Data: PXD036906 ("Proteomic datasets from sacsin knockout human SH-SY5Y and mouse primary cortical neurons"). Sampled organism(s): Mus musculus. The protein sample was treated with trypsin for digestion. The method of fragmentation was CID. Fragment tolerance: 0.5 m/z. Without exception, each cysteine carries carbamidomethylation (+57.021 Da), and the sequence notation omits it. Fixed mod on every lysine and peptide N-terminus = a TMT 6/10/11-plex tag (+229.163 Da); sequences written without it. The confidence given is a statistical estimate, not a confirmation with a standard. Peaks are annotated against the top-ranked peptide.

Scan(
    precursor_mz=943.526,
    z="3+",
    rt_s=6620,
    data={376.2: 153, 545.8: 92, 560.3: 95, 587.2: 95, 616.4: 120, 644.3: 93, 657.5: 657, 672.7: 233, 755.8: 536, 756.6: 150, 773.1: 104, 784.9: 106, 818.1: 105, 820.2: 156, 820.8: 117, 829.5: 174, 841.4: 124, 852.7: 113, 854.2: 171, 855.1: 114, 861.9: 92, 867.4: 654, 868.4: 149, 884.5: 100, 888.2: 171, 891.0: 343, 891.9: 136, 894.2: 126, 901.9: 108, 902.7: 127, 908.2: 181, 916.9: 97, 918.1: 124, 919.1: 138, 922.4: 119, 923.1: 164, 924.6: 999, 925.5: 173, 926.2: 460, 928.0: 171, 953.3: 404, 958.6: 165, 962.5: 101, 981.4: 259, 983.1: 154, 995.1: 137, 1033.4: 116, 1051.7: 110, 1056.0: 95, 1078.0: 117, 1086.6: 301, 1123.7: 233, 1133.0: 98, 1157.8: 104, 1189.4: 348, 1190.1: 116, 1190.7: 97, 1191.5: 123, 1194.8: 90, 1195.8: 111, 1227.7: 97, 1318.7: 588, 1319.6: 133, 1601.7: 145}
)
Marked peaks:
376.2	y1
560.3	y3
657.5	y4
867.4	y6
924.6	y7
1227.7	y10
755.8	y13(2+)
962.5	b6
1189.4	b9
1318.7	b10
1601.7	b13
953.3	b16(2+)
981.4	b17(2+)
1086.6	b19(2+)
868.4	y6+i
925.5	y7+i
1319.6	b10+i
Call: IVSW(diox)SQAGVEPSVM(ox)GVGPIPAIK
P(correct): 0.35
Other contenders: anything else (prob. 0.65)
Observed mass: 2827.556 Da